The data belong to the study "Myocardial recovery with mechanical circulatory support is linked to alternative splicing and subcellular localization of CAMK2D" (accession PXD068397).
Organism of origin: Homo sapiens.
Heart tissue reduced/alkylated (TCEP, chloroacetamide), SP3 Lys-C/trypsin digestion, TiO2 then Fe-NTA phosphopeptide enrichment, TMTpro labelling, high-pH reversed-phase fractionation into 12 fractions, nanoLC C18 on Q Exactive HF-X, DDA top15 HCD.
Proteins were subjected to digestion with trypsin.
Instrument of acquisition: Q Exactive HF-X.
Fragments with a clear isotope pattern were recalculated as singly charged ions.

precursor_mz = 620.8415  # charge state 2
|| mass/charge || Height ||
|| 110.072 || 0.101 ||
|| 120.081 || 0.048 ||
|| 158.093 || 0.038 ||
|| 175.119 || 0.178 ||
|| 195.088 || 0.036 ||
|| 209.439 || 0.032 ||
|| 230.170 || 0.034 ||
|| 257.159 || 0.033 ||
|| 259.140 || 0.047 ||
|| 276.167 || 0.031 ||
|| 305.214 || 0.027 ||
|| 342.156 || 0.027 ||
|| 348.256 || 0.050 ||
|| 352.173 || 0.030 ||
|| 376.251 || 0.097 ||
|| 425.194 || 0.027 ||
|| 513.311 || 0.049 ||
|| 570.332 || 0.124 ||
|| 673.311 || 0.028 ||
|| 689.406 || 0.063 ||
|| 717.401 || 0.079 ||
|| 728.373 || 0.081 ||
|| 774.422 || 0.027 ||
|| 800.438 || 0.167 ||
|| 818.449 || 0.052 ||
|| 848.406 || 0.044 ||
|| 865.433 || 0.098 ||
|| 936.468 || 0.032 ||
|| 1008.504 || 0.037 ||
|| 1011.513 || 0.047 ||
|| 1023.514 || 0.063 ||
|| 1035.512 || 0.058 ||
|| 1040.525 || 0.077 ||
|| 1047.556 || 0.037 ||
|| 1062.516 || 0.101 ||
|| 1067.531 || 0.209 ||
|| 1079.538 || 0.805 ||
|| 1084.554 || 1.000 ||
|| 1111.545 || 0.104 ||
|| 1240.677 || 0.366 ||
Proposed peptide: (+304.21)-AHGFTFTR
ID confidence: 0.99
Chemical formula: C51[13C]7H86N14[15N]2O14
Precursor mass error: -0.0 ppm
Protein match: Pyruvate dehydrogenase E1 component subunit alpha, somatic form, mitochondrial (PDHA1, P08559)
Residues: 120-127
Protein's organism: Homo sapiens
Precursor neutral mass: 1239.668 Da
Residues whose order the peaks leave open: none
Interpreted peaks: 175.119 = y(1), 276.167 = y(2), 728.373 = y(6), 865.433 = y(7), 376.251 = b(1), 513.311 = b(2), 570.332 = b(3), 717.401 = b(4), 818.449 = b(5), 158.093 = y(1)-NH3, 259.140 = y(2)-NH3, 848.406 = y(7)-NH3, 800.438 = b(5)-H2O, 348.256 = a(1), 689.406 = a(4), 1240.677 = parent, 342.156 = int HGF, 110.072 = imm. H, 120.081 = imm. F, 305.214 = tag ion